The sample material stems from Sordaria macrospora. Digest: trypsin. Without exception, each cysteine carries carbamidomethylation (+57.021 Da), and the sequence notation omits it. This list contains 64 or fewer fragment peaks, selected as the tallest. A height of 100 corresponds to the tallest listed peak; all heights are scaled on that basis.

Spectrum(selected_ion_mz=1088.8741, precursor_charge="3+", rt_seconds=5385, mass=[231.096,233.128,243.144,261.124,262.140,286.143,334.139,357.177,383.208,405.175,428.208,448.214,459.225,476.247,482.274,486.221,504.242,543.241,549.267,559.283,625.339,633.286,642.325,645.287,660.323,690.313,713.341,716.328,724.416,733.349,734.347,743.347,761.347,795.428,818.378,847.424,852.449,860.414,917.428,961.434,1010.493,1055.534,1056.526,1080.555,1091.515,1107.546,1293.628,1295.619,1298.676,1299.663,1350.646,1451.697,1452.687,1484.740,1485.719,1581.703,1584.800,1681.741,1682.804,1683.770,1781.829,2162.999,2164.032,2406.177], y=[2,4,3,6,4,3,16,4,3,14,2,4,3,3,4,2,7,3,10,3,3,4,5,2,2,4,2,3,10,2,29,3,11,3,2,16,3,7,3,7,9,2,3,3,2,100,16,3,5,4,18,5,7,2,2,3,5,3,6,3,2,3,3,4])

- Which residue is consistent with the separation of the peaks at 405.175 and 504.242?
  The peaks are 99.067 apart, matching valine (V) with residue mass 99.068.

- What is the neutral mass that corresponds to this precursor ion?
  3263.600 Da, i.e. (m/z − 1.00728) × 3.

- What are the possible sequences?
  AFDAVEGAVGGKPVWVTETGWPYIGQTWDK
Confidence in the match: 99%

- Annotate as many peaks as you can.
  231.096	TE internal
233.128	PY-CO internal
243.144	GGK internal
261.124	PY internal
262.140	y2
334.139	b3
357.177	AVEG internal
383.208	PVW internal
405.175	b4
448.214	y3
476.247	a5
482.274	PVWV internal
504.242	b5
549.267	y4
559.283	PYIGQ internal
633.286	b6
690.313	b7
716.328	y6-H2O
733.349	a8
734.347	y6
743.347	b8-H2O
761.347	b8
847.424	y7
860.414	b9
917.428	b10
1010.493	y8
1107.546	y9
1293.628	y10
1298.676	b14
1350.646	y11
1451.697	y12
1484.740	b15